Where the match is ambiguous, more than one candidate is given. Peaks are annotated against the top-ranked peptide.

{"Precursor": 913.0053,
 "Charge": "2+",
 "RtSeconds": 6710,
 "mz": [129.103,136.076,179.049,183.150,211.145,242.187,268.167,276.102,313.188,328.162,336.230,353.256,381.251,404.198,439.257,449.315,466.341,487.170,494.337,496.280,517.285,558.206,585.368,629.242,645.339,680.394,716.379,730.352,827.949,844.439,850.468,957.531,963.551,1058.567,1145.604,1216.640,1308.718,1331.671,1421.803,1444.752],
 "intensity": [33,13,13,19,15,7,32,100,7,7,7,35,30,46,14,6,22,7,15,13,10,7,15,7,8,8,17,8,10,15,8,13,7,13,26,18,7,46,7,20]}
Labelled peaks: y1 = 179.049, y2 = 276.102, y3 = 404.198, y4 = 517.285, y5 = 645.339, y6 = 716.379, y7 = 844.439, y8 = 957.531, y9 = 1058.567, y10 = 1145.604, y11 = 1216.640, y12 = 1331.671, y13 = 1444.752, y15(2+) = 827.949, b3 = 268.167, b4 = 381.251, b5 = 494.337, b7 = 680.394, b13 = 1308.718, b14 = 1421.803, b9-18 = 850.468, b10-18 = 963.551, a4 = 353.256, a5 = 466.341, int(PL-28) = 183.150, int(PL) = 211.145, int(IK) = 242.187, int(IQA) = 313.188, int(QAQ) = 328.162, int(PLLD) = 439.257
Top hit: IGPLLDASTIQAQIKPC[Carbamidomethyl]
Certainty: near certain, 99%
PTMs: carbamidomethylation on C17
Theoretical neutral mass: 1823.9815 Da
Error: +8.0 ppm
Intensity explained: 84%
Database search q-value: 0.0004
Source protein: Phosphatase PP2A regulatory subunit A/Splicing factor 3B subunit 1-like HEAT repeat domain-containing protein (NEMVEDRAFT_v1g237453, A7SRI7)
Species: Nematostella vectensis
Neutral mass: 1823.996 Da
Order not shown by the fragments: I1-G2

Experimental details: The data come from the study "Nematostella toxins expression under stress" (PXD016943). The sample material stems from Nematostella vectensis. Three female polyps per tube frozen in liquid nitrogen, lysed in 8 M urea/400 mM ammonium bicarbonate, centrifuged, BCA assay; 10 µg protein analysed by LC-MS/MS on Q Exactive Plus, label-free quantification, technical triplicates. Recorded for this sample: material: whole polyps (3 females pooled); strain: North Carolina population; treatment: control (20 °C, normal conditions). Digestion protease: trypsin. Note that fragmentation was by HCD.